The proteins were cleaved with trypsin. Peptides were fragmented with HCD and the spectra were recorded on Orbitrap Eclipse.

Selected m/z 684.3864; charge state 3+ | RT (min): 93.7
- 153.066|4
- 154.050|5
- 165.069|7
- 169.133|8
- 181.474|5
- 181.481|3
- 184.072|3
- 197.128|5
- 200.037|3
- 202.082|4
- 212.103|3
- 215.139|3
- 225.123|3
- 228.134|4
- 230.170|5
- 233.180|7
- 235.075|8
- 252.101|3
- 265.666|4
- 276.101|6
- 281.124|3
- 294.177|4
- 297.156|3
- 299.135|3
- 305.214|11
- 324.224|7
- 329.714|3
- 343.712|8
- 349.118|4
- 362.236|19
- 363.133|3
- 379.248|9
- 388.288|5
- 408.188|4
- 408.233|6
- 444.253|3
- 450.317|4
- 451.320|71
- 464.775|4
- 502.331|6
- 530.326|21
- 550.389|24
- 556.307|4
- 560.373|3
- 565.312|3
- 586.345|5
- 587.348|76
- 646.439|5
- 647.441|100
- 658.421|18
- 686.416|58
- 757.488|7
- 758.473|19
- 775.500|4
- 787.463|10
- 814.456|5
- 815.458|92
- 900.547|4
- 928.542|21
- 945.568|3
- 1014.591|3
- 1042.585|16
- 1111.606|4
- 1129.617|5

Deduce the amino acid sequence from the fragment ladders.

The uncharged mass of the precursor at m/z 684.3864 (3+) is 2050.137 Da.

y ladder, read from the C-terminal end, beginning with water plus a proton (19.018):
y1 451.320: +432.302 = K(+304.21)
y2 550.389: +99.069 = V
y3 647.441: +97.052 = P
y4 775.500: +128.059 = Q
Beyond the last y ion, up to the whole peptide (MH+): 1275.64 = a gap, left open

b series, read from the N-terminus, beginning at a proton (1.007):
b1 362.236: +361.229 = G with the terminal +304.21
b3 530.326: +168.090 = tentatively A + P, order unknown
b4 587.348: +57.022 = G
b5 686.416: +99.068 = V
b6 815.458: +129.042 = E
b7 928.542: +113.084 = L/I
b8 1042.585: +114.043 = N
b9 1129.617: +87.032 = S

Between the cleavages of b 1129.617 and y 775.500, by the precursor mass: 147.03 = M(+15.99)

Partial sequence: [TMTpro]-G[gap 168.090]GVELNSM[Oxidation]QPVK[TMTpro]. Mass does not tell L from I, so L stands for either.

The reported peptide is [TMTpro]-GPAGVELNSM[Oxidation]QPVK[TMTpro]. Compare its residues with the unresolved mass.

PA weighs 168.090, for the gap of 168.090.
The whole peptide comes to 2050.138 Da, against 2050.137 measured.

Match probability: 99%
Interpreted peaks:
mz,ion
647.441,y3
815.458,b6
587.348,b4
451.320,y1
686.416,b5
550.389,y2
928.542,b7
530.326,b3
758.473,y4-NH3
362.236,b1
658.421,a5
1042.585,b8
305.214,tag ion
787.463,a6
169.133,int. PV-CO
235.075,int. SM[Oxidation]
324.224,y3++
757.488,y4-H2O
502.331,a3
276.101,int. M[Oxidation]Q
197.128,int. PV
1129.617,b9
900.547,a7
775.500,y4
349.118,int. NSM[Oxidation]
228.134,int. LN
202.082,int. NS
1111.606,b9-H2O
363.133,int. SM[Oxidation]Q
1014.591,a8
184.072,int. NS-H2O
945.568,y6-CH4SO